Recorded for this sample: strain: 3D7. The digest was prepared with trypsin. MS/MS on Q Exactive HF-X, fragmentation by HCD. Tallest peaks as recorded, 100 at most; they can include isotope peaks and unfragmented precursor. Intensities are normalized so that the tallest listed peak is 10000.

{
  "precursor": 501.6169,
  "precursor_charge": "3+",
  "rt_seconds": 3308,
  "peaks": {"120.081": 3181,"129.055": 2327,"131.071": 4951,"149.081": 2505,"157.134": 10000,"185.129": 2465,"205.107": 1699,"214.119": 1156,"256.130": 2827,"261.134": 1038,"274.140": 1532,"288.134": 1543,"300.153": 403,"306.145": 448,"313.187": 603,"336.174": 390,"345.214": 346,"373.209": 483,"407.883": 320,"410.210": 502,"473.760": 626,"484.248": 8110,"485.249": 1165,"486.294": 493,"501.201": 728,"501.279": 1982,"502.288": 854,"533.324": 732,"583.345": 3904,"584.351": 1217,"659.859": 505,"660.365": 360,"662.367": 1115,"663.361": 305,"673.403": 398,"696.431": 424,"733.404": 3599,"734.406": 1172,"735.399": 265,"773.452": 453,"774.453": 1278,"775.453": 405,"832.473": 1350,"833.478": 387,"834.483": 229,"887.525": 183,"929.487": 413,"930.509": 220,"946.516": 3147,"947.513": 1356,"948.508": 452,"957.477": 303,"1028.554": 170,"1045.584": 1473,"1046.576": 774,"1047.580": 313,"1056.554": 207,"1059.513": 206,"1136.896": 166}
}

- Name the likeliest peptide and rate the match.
  AISSVVNVAEMVKR
Conf.: 0.99

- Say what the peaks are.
  533.324 (y4), 662.367 (y5), 733.404 (y6), 832.473 (y7), 946.516 (y8), 473.760 (y8 2+), 1045.584 (y9), 659.859 (y12 2+), 185.129 (b2), 929.487 (y8-NH3), 1028.554 (y9-NH3), 157.134 (a2), 256.130 (int(SSV-H2O)), 274.140 (int(SSV)), 300.153 (int(VAE)), 313.187 (int(VVN)), 373.209 (int(SSVV)), 660.365 (y12 2+ isotope), 734.406 (y6 isotope), 833.478 (y7 isotope), 834.483 (y7 2nd isotope), 947.513 (y8 isotope), 948.508 (y8 2nd isotope)